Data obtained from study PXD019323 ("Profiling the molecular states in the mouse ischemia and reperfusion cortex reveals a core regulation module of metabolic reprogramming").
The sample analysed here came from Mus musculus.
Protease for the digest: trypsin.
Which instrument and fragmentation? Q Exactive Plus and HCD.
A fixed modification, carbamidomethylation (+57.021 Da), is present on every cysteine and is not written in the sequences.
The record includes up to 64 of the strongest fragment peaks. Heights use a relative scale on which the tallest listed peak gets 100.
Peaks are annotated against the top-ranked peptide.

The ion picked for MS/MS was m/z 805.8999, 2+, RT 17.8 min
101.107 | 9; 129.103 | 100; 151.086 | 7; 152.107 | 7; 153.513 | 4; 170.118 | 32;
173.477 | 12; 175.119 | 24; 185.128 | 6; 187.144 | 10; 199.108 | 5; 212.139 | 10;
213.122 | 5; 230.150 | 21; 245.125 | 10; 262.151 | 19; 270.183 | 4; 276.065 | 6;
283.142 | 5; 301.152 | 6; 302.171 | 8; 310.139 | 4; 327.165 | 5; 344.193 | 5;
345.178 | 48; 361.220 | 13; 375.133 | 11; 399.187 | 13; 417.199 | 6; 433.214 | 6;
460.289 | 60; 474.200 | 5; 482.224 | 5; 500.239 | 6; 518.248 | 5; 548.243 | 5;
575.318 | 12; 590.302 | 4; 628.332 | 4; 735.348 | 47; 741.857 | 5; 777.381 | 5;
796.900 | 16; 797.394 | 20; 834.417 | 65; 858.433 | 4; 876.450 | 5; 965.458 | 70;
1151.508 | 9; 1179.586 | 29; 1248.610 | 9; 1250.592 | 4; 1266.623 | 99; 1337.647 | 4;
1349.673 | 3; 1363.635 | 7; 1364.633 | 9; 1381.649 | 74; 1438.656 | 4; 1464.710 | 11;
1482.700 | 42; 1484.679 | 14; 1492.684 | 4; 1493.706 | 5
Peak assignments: 175.119 = y1, 262.151 = y2, 361.220 = y3, 460.289 = y4, 575.318 = y5, 735.348 = y6, 834.417 = y7, 965.458 = y8, 1179.586 = y9, 590.302 = y9²⁺, 1266.623 = y10, 1381.649 = y11, 1482.700 = y12, 741.857 = y12²⁺, 230.150 = b2, 345.178 = b3, 777.381 = b6, 876.450 = b7, 1151.508 = b9, 1250.592 = b10, 245.125 = y2-NH3, 344.193 = y3-NH3, 1248.610 = y10-H2O, 1363.635 = y11-H2O, 1364.633 = y11-NH3, 212.139 = b2-H2O, 213.122 = b2-NH3, 327.165 = b3-H2O, 628.332 = b5-H2O, 858.433 = b7-H2O, 101.107 = a1, 796.900 = p-H2O²⁺, 797.394 = p-NH3²⁺, 276.065 = internal CD, 302.171 = internal SK[hydroxyisobutyryl], 375.133 = internal VCD, 399.187 = internal DSK[hydroxyisobutyryl]-H2O, 417.199 = internal DSK[hydroxyisobutyryl], 433.214 = internal SK[hydroxyisobutyryl]M, 474.200 = internal VCDV, 518.248 = internal TDSK[hydroxyisobutyryl], 548.243 = internal DSK[hydroxyisobutyryl]M
Best match: KTDSK[hydroxyisobutyryl]MVCDVVSR (85%); else something unlisted (15%)
Modified residues: hydroxyisobutyrylation on K5 | Elemental formula: C65H115N19O24S2 | Calculated monoisotopic mass: 1609.7804 Da | Bond coverage: 12 of 12 | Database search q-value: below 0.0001 | Protein's organism: Mus musculus | Stretches of unproven order: none